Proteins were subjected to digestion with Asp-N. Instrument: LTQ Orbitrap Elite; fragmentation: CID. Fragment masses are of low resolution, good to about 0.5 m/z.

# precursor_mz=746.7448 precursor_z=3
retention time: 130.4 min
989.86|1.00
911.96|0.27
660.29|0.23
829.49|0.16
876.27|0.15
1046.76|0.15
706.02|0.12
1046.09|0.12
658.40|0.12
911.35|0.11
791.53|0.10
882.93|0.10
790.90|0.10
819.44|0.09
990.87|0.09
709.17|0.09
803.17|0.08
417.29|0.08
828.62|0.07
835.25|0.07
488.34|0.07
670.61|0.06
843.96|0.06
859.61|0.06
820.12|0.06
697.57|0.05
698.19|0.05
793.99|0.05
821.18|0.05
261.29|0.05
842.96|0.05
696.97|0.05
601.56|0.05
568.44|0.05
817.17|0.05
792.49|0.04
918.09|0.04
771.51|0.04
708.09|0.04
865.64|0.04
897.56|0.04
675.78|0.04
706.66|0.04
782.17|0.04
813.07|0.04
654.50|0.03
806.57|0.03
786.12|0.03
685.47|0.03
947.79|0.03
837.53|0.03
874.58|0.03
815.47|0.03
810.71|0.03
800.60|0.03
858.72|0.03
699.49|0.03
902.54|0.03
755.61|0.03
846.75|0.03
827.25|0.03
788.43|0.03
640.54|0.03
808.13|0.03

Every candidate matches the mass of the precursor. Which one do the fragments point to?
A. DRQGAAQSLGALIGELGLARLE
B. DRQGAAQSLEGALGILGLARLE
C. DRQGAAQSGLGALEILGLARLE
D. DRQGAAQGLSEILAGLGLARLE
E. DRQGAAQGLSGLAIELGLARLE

Candidate D, DRQGAAQGLSEILAGLGLARLE. Count the b and y ions that match: 13 for A, 13 for B, 13 for C, 17 for D and 14 for E.

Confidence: confident, 99%
Peak labels: 261.29 [y2]; 417.29 [y3]; 488.34 [y4]; 658.40 [y6]; 771.51 [y7]; 828.62 [y8]; 897.56 [b9]; 706.02 [b14++]; 790.90 [b16++]; 819.44 [b17++]; 876.27 [b18++]; 911.96 [b19++]; 989.86 [b20++]; 660.29 [b20+++]; 1046.09 [b21++]